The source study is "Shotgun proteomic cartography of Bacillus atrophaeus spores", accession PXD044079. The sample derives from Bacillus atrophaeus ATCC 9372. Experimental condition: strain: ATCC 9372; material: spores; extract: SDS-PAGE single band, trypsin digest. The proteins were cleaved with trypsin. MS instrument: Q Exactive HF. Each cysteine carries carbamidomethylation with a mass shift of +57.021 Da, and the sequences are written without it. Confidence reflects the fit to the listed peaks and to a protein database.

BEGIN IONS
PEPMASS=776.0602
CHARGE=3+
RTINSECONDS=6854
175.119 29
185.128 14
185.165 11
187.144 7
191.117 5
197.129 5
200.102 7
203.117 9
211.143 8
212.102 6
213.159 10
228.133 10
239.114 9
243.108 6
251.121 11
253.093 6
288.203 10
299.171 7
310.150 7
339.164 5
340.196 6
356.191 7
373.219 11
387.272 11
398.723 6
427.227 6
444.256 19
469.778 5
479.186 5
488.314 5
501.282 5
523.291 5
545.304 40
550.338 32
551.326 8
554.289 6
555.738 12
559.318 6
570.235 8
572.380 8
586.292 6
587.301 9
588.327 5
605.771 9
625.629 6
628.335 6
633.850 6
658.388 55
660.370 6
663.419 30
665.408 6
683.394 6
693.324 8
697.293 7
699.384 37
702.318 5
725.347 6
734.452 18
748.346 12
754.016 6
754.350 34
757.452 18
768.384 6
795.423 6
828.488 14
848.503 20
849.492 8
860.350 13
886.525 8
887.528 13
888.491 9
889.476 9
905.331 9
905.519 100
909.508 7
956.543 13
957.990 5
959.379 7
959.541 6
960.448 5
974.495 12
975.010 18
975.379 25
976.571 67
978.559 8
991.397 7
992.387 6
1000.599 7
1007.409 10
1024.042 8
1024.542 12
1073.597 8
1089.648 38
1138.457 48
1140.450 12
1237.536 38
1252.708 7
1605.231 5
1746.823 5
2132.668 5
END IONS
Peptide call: FMPEHDFAYVLAGNAIYVIR [secure]
PTMs: none
Formula: C110H160N26O28S
Calculated mass: 2325.1616 Da
Mass error: -1.2 ppm
Matched intensity: 40%
Protein match: Factor interacting with DNA helicase PcrA (BATR1942_16680, A0ABN3ZF98)
Assigned peaks: 175.119 is y1; 288.203 is y2; 387.272 is y3; 550.338 is y4; 663.419 is y5; 734.452 is y6; 848.503 is y7; 905.519 is y8; 976.571 is y9; 1089.648 is y10; 1024.542 is y18²⁺; 1138.457 is b9; 1237.536 is b10; 888.491 is y8-NH3; 959.541 is y9-NH3; 702.318 is b12-H2O²⁺; 251.121 is a2; 243.108 is internal-AGN; 299.171 is internal-NAI; 356.191 is internal-LAGN; 479.186 is internal-PEHD; 697.293 is internal-PEHDFA